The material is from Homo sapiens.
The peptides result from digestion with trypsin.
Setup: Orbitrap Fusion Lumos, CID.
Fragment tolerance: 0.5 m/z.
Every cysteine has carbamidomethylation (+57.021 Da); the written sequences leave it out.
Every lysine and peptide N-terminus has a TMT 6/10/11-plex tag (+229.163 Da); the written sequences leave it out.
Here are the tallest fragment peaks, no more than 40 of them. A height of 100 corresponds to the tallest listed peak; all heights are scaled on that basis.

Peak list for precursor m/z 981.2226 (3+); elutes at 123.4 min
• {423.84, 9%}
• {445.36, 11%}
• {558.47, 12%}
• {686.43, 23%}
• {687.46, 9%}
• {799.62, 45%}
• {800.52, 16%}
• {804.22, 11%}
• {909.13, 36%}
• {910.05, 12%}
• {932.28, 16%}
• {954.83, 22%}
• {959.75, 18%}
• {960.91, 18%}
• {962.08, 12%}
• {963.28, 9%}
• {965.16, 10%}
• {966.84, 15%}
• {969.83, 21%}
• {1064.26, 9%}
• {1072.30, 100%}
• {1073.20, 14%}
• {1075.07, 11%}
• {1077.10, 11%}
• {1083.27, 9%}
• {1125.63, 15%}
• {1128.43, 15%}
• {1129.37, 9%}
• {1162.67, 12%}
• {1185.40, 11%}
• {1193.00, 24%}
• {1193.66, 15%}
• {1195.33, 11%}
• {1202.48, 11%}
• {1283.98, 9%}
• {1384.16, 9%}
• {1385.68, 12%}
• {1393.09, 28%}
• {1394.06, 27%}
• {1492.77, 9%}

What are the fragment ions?
y14++ at 1072.30, b5 at 799.62, y11++ at 909.13, y16++ at 1193.00, b4 at 686.43, b5 isotope at 800.52, b8 at 1125.63, b3 at 558.47, b2 at 445.36, y9++ at 804.22, b4 isotope at 687.46, y8 at 1492.77, y3++ at 423.84, b18++ at 1283.98

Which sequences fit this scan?
- NTIQLPTQPLNSEEWDKLK, probability 99%

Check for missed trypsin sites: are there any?
Yes, 1: after K17.

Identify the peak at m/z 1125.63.
Assignment for m/z 1125.63: b8, i.e. the first 8 residues (NTIQLPTQ), charge 1+.

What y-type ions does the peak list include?
y3, y8, y9, y11, y14 and y16.

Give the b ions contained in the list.
b2, b3, b4, b5, b8 and b18.